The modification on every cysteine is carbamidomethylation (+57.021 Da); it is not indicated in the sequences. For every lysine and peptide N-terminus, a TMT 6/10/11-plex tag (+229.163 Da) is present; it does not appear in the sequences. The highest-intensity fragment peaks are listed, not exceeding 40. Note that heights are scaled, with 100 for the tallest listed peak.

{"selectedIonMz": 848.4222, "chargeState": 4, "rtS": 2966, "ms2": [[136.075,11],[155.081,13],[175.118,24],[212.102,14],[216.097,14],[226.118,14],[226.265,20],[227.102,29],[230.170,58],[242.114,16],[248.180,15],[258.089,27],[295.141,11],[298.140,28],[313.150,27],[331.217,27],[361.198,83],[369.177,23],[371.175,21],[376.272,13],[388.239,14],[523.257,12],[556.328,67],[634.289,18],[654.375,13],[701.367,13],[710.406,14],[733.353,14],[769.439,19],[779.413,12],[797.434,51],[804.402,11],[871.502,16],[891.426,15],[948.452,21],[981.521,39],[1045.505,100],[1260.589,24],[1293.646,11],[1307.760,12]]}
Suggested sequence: TPQPGSPSPNTPCLPEAAVSQPGSAVASDWR
Certainty: 0.99
Mods: only the fixed ones | Theoretical neutral mass: 3389.6513 Da | Explained intensity: 87% | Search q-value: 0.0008 | Protein: Telomere length regulation protein TEL2 homolog (TELO2, Q9Y4R8) | Location: 632-662 | Species: Homo sapiens | Neutral mass: 3389.660 Da | Stretches of unproven order: P2-Q3, P4-G5, P7-S8, P9-T11, P12-V19, S20-Q21, A27-D29
Identified fragments: 155.081 (int(PG)) | 175.118 (y1) | 212.102 (int(PN)) | 216.097 (int(NT)) | 226.118 (int(PQ)) | 227.102 (int(PE)) | 230.170 (whole tag) | 242.114 (int(PGS)) | 258.089 (int(PC)) | 295.141 (int(PNT-18)) | 298.140 (int(PEA)) | 313.150 (int(PNT)) | 331.217 (b1) | 361.198 (y2) | 369.177 (int(SPSP)) | 371.175 (int(PCL)) | 523.257 (y10^2) | 556.328 (b3) | 634.289 (y5) | 710.406 (b5) | 733.353 (y6) | 769.439 (a6) | 779.413 (b6-18) | 797.434 (b6) | 804.402 (y7) | 891.426 (y8) | 948.452 (y9) | 981.521 (b8) | 1045.505 (y10) | 1260.589 (y12) | 1293.646 (b11)

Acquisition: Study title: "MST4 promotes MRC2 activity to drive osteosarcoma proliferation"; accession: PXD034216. Sampled organism(s): Homo sapiens. Sample conditions: strain: SaOS-2; material: osteosarcoma cells; tmt mix: MST4 overexpression and empty vector control, three replicates each. The proteins had been digested by trypsin. The measurements used Orbitrap Fusion as the mass spectrometer and HCD for fragmentation.